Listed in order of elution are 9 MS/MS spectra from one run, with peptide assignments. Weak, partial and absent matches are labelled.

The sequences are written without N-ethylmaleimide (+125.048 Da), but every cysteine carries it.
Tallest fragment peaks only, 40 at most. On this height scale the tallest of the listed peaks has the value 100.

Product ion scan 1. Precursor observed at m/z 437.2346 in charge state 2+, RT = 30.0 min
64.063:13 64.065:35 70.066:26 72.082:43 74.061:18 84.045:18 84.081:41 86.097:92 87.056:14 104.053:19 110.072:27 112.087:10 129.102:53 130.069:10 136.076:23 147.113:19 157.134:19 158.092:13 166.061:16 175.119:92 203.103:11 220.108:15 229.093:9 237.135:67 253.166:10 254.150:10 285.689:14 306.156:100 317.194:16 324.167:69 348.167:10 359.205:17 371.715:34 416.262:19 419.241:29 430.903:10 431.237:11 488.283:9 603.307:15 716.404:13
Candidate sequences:
1. [Delta:H(2)C(2)]-MGDKVAAR (fairly confident)
PTMs: an acetaldehyde adduct on the N-terminus; Matched intensity: 25%; Bonds covered: 4 of 7
Annotation: 175.119 y1 | 317.194 y3 | 416.262 y4 | 716.404 y7 | 158.092 y1-NH3 | 130.069 a1 | 72.082 immonium V | 84.081 immonium K-NH3 | 104.053 immonium M | 112.087 immonium R-NH3

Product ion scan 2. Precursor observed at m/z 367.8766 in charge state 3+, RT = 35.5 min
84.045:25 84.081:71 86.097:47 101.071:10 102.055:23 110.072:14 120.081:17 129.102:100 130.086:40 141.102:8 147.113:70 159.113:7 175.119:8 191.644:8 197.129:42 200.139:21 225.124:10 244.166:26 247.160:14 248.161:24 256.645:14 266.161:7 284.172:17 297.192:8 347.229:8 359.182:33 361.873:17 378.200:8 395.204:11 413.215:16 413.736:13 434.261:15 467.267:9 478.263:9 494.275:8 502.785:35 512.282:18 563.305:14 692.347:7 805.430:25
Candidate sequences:
1. PAKIEESVTK (confident)
PTMs: none; Matched intensity: 72%; Bonds covered: 9 of 9
Annotation: 147.113 y1 | 248.161 y2 | 347.229 y3 | 434.261 y4 | 563.305 y5 | 692.347 y6 | 805.430 y7 | 467.267 y8^2 | 502.785 y9^2 | 297.192 b3 | 378.200 b7^2 | 478.263 b9^2 | 129.102 y1-H2O | 130.086 y1-NH3 | 494.275 y9-NH3^2 | 197.129 b4-NH3^2 | 141.102 a2 | 361.873 precursor-H2O^3 | 200.139 internal-AK | 84.045 immonium E-H2O | 84.081 immonium K-NH3 | 86.097 immonium L/I | 102.055 immonium E

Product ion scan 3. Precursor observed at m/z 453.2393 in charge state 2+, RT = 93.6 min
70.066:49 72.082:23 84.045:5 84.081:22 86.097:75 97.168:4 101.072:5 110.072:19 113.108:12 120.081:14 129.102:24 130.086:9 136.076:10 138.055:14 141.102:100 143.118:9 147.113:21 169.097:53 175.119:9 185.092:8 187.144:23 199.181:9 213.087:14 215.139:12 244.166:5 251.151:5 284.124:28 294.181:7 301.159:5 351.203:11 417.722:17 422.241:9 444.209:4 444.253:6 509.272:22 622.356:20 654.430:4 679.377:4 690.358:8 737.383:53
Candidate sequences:
1. [Delta:H(2)C(2)]-AADLSAGFK (leaning)
Annotation: 147.113 y1 | 294.181 y2 | 351.203 y3 | 422.241 y4 | 509.272 y5 | 622.356 y6 | 737.383 y7 | 169.097 b2 | 284.124 b3 | 129.102 y1-H2O | 130.086 y1-NH3 | 70.066 a1 | 141.102 a2 | 84.081 immonium K-NH3 | 86.097 immonium L/I | 120.081 immonium F

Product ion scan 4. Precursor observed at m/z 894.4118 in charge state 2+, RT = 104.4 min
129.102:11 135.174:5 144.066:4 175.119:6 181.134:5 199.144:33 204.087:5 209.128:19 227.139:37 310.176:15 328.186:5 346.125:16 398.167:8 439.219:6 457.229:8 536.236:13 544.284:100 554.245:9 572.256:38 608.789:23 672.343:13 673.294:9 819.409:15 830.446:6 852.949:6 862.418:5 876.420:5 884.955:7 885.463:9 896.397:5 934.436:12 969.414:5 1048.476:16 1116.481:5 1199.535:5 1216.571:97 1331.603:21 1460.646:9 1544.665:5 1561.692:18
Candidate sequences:
1. [Delta:H(2)C(2)]-VTTEDPANDFQPNTGR (leaning)
Annotation: 175.119 y1 | 544.284 y5 | 672.343 y6 | 819.409 y7 | 934.436 y8 | 1048.476 y9 | 1216.571 y11 | 608.789 y11^2 | 1331.603 y12 | 1460.646 y13 | 1561.692 y14 | 227.139 b2 | 328.186 b3 | 457.229 b4 | 572.256 b5 | 969.414 b9 | 1116.481 b10 | 1199.535 y11-NH3 | 1544.665 y14-NH3 | 209.128 b2-H2O | 310.176 b3-H2O | 439.219 b4-H2O | 554.245 b5-H2O | 199.144 a2 | 346.125 internal-TED | 398.167 internal-DPAN | 673.294 internal-PANDFQ

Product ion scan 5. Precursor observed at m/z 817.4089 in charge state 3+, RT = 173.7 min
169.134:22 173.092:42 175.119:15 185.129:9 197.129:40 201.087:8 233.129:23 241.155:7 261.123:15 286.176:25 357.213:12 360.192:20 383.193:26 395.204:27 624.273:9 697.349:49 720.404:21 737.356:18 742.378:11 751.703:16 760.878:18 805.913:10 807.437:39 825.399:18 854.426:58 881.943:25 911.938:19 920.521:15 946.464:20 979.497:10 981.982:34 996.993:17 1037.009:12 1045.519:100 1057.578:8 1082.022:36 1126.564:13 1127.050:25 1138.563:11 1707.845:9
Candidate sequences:
1. VPYPGIDPNQELFNKLNDGYR isolated at M+1 (confident)
PTMs: none; Matched intensity: 61%; Bonds covered: 11 of 20
Annotation: 175.119 y1 | 395.204 y3 | 624.273 y5 | 737.356 y6 | 979.497 y8 | 1126.564 y9 | 1707.845 y14 | 854.426 y14^2 | 911.938 y15^2 | 996.993 y17^2 | 1045.519 y18^2 | 697.349 y18^3 | 1127.050 y19^2 | 751.703 y19^3 | 197.129 b2 | 360.192 b3 | 742.378 b7 | 1037.009 y18-NH3^2 | 169.134 a2 | 233.129 internal-PY-CO | 261.123 internal-PY | 383.193 internal-PGID

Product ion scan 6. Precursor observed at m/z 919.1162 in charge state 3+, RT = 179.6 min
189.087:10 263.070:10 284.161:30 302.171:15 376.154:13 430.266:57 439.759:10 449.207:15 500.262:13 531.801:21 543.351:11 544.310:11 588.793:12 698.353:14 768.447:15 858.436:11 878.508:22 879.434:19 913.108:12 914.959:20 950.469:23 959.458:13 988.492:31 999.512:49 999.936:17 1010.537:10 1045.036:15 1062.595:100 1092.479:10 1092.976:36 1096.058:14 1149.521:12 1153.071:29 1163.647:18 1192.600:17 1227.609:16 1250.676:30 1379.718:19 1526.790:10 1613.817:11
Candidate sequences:
1. STLM[Oxidation]DTLFNTSFESTPSPHTLPSVK isolated at M+2 (confident)
PTMs: oxidation on M4; Matched intensity: 61%; Bonds covered: 15 of 24
Annotation: 430.266 y4 | 543.351 y5 | 878.508 y8 | 439.759 y8^2 | 1062.595 y10 | 531.801 y10^2 | 1163.647 y11 | 1250.676 y12 | 1379.718 y13 | 1526.790 y14 | 1613.817 y15 | 914.959 y17^2 | 988.492 y18^2 | 1045.036 y19^2 | 1153.071 y21^2 | 189.087 b2 | 302.171 b3 | 449.207 b4 | 284.161 b3-H2O | 263.070 internal-M[Oxidation]D | 376.154 internal-LM[Oxidation]D

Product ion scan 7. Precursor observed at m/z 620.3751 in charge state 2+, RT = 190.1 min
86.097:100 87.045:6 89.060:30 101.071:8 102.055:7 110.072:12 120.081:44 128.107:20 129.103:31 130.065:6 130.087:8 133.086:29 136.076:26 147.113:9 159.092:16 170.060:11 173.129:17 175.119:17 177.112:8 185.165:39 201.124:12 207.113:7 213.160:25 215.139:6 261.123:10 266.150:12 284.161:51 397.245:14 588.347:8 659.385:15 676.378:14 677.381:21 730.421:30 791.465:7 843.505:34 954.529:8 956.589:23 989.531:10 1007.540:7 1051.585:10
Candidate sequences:
1. [Acetyl]-LQIIAATALAGR (fairly confident)
PTMs: acetylation on the N-terminus; Matched intensity: 43%; Bonds covered: 6 of 11
Annotation: 175.119 y1 | 588.347 y6 | 659.385 y7 | 730.421 y8 | 843.505 y9 | 956.589 y10 | 284.161 b2 | 397.245 b3 | 266.150 b2-H2O | 128.107 a1 | 86.097 immonium L/I | 101.071 immonium Q

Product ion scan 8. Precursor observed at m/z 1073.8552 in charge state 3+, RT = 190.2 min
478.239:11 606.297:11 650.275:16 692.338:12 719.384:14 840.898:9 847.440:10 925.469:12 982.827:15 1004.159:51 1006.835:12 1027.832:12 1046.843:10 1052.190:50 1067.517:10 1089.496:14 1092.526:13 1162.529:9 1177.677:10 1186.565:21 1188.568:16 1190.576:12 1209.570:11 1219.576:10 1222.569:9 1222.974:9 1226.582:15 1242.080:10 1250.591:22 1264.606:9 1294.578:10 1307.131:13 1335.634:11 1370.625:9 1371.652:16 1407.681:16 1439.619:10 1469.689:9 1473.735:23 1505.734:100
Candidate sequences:
1. HAPTAQIQSTGYDVQTLIAEMRDGM[Oxidation]NQVK isolated at M+1 (leaning)
2. HAPTAQIQSTGYDVQTLIAEM[Oxidation]RDGMNQVK isolated at M+1 (doubtful)
These differ only in where the modification sits.
Annotation under the best match: 692.338 y6 | 1294.578 y11 | 1407.681 y12 | 1186.565 y21^2 | 1250.591 y22^2 | 1307.131 y23^2 | 1505.734 y27^2 | 1004.159 y27^3 | 1027.832 y28^3 | 478.239 b5 | 606.297 b6 | 719.384 b7 | 847.440 b8 | 1092.526 b11 | 1370.625 b13 | 1469.689 b14 | 1242.080 y22-NH3^2 | 1473.735 y27-CH4SO^2 | 840.898 b16-H2O^2 | 1052.190 precursor-CH4SO^3 | 1067.517 precursor-H2O^3

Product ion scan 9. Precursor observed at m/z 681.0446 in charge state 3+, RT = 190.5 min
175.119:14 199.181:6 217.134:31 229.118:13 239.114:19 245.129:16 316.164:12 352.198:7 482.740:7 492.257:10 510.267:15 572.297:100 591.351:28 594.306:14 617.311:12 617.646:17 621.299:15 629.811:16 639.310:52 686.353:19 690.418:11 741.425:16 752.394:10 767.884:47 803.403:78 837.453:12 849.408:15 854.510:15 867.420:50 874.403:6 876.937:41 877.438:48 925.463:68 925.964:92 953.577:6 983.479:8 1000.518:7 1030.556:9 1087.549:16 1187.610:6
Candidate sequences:
1. KINLSQGLVSYM[Oxidation]VPSFLK isolated at M+1 (fairly confident)
PTMs: oxidation on M12; Matched intensity: 11%; Bonds covered: 7 of 17
Annotation: 591.351 y5 | 690.418 y6 | 837.453 y7 | 1000.518 y8 | 1087.549 y9 | 741.425 b7 | 854.510 b8 | 953.577 b9

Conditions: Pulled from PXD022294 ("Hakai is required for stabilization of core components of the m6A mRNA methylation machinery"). Organism of origin: Drosophila melanogaster. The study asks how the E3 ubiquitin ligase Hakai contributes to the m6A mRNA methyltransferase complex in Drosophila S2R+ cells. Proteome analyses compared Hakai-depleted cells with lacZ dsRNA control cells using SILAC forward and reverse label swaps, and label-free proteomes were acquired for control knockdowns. Sample conditions: strain: S2R+; material: cells; genotype: control knockdown (lacZ dsRNA). enzyme=trypsin. Fragmentation by HCD; spectra measured on Q Exactive Plus.